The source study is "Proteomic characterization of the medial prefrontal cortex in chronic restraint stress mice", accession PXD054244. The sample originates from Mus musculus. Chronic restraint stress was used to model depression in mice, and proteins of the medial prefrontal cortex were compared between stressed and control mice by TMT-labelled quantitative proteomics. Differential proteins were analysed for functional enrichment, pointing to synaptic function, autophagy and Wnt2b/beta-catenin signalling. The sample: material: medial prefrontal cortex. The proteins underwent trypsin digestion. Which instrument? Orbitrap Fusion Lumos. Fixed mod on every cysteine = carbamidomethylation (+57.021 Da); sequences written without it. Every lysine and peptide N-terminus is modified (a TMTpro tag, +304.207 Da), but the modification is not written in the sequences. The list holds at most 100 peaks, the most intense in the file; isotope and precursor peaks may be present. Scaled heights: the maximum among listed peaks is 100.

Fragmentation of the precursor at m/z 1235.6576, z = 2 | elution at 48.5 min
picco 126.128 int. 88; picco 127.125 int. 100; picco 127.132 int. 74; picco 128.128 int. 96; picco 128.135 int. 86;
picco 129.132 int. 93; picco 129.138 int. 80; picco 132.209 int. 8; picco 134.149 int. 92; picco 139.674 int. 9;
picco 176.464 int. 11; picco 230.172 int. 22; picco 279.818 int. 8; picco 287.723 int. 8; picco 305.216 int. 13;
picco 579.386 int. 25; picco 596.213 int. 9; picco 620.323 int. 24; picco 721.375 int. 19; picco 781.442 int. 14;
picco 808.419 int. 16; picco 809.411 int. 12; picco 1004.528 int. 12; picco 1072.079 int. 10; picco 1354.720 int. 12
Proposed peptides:
1. AEDTSPVIGELWSSDQK (fairly confident, 90%)
PTMs: only the fixed ones
Chemical formula: C96[13C]14H174N22[15N]4O37
Monoisotopic mass: 2469.2884 Da
Precursor error: +4.9 ppm
Intensity explained: 87%
Cleavages seen: 5 of 16
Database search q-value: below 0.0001
Source protein: Ankyrin repeat and LEM domain-containing protein 2 (Ankle2, Q6P1H6)
Residues: 491-507
Organism: Mus musculus
Measured neutral mass: 2469.301 Da
Order taken from the database: A1-D3, S5-V7, I8-S13, S14-D15, Q16-K17
Fragment annotation: reporter = 126.128; reporter = 127.125; reporter = 127.132; reporter = 128.128; reporter = 128.135; reporter = 129.132; reporter = 129.138; reporter = 134.149; whole tag = 305.216; y2 = 579.386; b3 = 620.323; b4 = 721.375; y4 = 781.442; b7 = 1004.528